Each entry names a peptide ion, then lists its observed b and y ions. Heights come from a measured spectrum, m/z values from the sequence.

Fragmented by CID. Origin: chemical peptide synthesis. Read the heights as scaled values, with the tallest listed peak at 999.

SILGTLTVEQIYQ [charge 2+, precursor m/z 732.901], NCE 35
310.140	609	y_2
314.207	70	b_3
371.229	50	b_4
423.224	140	y_3
472.277	120	b_5
551.282	460	y_4
585.361	310	b_6
680.325	999	y_5
686.408	260	b_7
779.393	420	y_6
785.477	270	b_8
880.441	899	y_7
914.519	260	b_9
993.525	430	y_8
1042.578	220	b_10
1094.573	80	y_9
1151.594	350	y_10
1155.662	809	b_11
1264.678	20	y_11
1318.725	649	b_12

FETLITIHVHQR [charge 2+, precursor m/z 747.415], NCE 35
277.118	80	b_2
303.178	90	y_2
378.166	110	b_3
395.228	10	y_6++
440.236	400	y_3
445.751	80	y_7++
491.250	130	b_4
502.293	90	y_8++
527.800	30	b_9++
539.305	340	y_4
558.835	120	y_9++
596.330	20	b_10++
604.334	100	b_5
609.359	569	y_10++
660.359	40	b_11++
673.881	60	y_11++
676.364	899	y_5
705.382	100	b_6
789.448	350	y_6
818.466	30	b_7
890.495	999	y_7
955.525	180	b_8
1003.580	380	y_8
1054.593	270	b_9
1116.664	60	y_9
1191.652	120	b_10
1217.711	70	y_10
1319.711	80	b_11

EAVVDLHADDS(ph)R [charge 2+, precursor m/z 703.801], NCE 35
201.087	60	b_2
300.155	180	b_3
342.117	440	y_2
382.701	120	b_7++
390.637	30	y_6++
399.224	150	b_4
418.219	150	b_8++
447.179	110	y_7++
457.144	170	y_3
475.733	160	b_9++
504.693	90	y_8++
514.251	370	b_5
533.246	40	b_10++
554.227	589	y_9++
572.171	260	y_4
603.761	380	y_10++
616.745	50	b_11++
627.335	240	b_6
639.280	999	y_11++
643.208	440	y_5
764.394	250	b_7
780.267	320	y_6
835.431	90	b_8
893.351	380	y_7
950.458	290	b_9
1008.378	310	y_8
1065.485	539	b_10
1107.447	190	y_9
1206.515	20	y_10
1232.483	20	b_11

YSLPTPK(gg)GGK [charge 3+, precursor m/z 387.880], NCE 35
147.113	20	y_1
204.134	20	y_2
251.103	210	b_2
252.150	40	y_4++
261.156	270	y_3
300.677	999	y_5++
351.201	80	y_6++
364.187	70	b_3
399.727	619	y_7++
451.243	40	b_7++
456.269	470	y_8++
461.239	70	b_4
479.753	400	b_8++
499.785	140	y_9++
503.294	110	y_4
562.287	90	b_5
600.346	420	y_5
701.394	20	y_6
798.447	60	y_7

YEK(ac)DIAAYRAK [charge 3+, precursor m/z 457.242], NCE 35
147.113	30	y_1
269.161	30	y_4++
293.113	140	b_2
304.679	110	y_5++
340.198	120	y_6++
374.251	40	y_3
381.687	40	b_6++
396.740	380	y_7++
417.206	20	b_7++
463.219	30	b_3
537.314	210	y_4
539.306	999	y_9++
576.788	20	b_9++
578.246	170	b_4
603.828	430	y_10++
608.352	320	y_5
612.306	30	b_10++
679.389	100	y_6
691.330	200	b_5
762.367	70	b_6
792.473	20	y_7
833.404	10	b_7

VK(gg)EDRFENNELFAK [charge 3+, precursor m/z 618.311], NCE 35
218.150	20	y_2
342.214	50	b_2
365.218	40	y_3
371.696	40	b_5++
445.230	10	b_6++
471.256	70	b_3
478.302	110	y_4
509.751	140	b_7++
556.275	10	y_9++
566.773	100	b_8++
586.283	50	b_4
607.345	160	y_5
634.325	130	y_10++
688.315	140	b_10++
691.839	280	y_11++
721.388	70	y_6
742.384	10	b_5
744.857	180	b_11++
756.360	999	y_12++
818.392	150	b_12++
835.431	120	y_7
853.910	90	b_13++
877.429	260	y_13++
889.453	10	b_6
964.473	20	y_8
1018.495	10	b_7
1111.542	10	y_9

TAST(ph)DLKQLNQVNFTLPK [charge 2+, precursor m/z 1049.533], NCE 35
357.250	160	y_3
441.138	20	b_4
458.297	340	y_4
530.793	10	y_9++
556.165	30	b_5
587.335	130	y_10++
605.366	190	y_5
640.798	180	b_11++
651.364	60	y_11++
669.249	40	b_6
690.332	60	b_12++
715.412	160	y_12++
719.409	350	y_6
747.353	50	b_13++
771.954	999	y_13++
797.344	80	b_7
818.477	170	y_7
820.888	50	b_14++
829.467	210	y_14++
871.411	220	b_15++
919.974	70	y_15++
925.403	30	b_8
927.953	120	b_16++
946.536	300	y_8
976.480	100	b_17++
999.009	50	y_17++
1038.487	50	b_9
1060.579	360	y_9
1173.663	250	y_10
1280.588	20	b_11
1301.721	609	y_11
1379.657	70	b_12
1429.816	220	y_12
1493.700	40	b_13
1542.900	160	y_13
1640.768	20	b_14
1657.927	10	y_14
1741.816	30	b_15
1854.900	180	b_16

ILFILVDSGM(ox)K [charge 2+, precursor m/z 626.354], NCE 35
227.175	230	b_2
294.148	20	y_2
351.170	80	y_3
374.244	440	b_3
438.202	270	y_4
439.736	50	y_8++
487.328	460	b_4
513.270	270	y_9++
553.229	579	y_5
600.412	569	b_5
652.297	999	y_6
699.480	380	b_6
765.381	949	y_7
814.507	190	b_7
878.465	410	y_8
901.539	60	b_8
958.561	20	b_9
1025.534	809	y_9
1105.596	110	b_10
1138.618	30	y_10

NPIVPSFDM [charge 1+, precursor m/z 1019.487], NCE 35
325.187	50	b_3
412.154	20	y_3
424.255	130	b_4
596.238	999	y_5
608.340	10	b_6
695.307	230	y_6
755.409	70	b_7
808.391	10	y_7
870.436	50	b_8
905.444	70	y_8

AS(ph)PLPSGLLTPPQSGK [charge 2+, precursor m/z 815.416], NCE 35
291.166	20	y_3
449.180	90	b_4
516.278	40	y_5
542.803	10	y_11++
546.232	10	b_5
591.330	170	y_12++
613.330	999	y_6
633.264	10	b_6
647.872	20	y_13++
690.286	20	b_7
696.398	200	y_14++
714.378	290	y_7
779.897	40	y_15++
803.370	50	b_8
827.462	110	y_8
916.454	40	b_9
940.546	40	y_9
997.568	50	y_10
1017.502	150	b_10
1084.600	40	y_11
1114.554	10	b_11
1181.652	599	y_12
1211.607	10	b_12
1294.737	10	y_13
1339.666	20	b_13

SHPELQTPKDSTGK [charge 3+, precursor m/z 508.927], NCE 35
204.134	20	y_2
225.098	260	b_2
226.100	30	b_4++
366.698	10	y_7++
392.214	30	y_4
451.194	10	b_4
537.793	40	y_10++
567.283	20	b_10++
602.314	20	y_11++
610.799	190	b_11++
650.841	999	y_12++
661.323	50	b_12++
732.389	30	y_7
833.436	10	y_8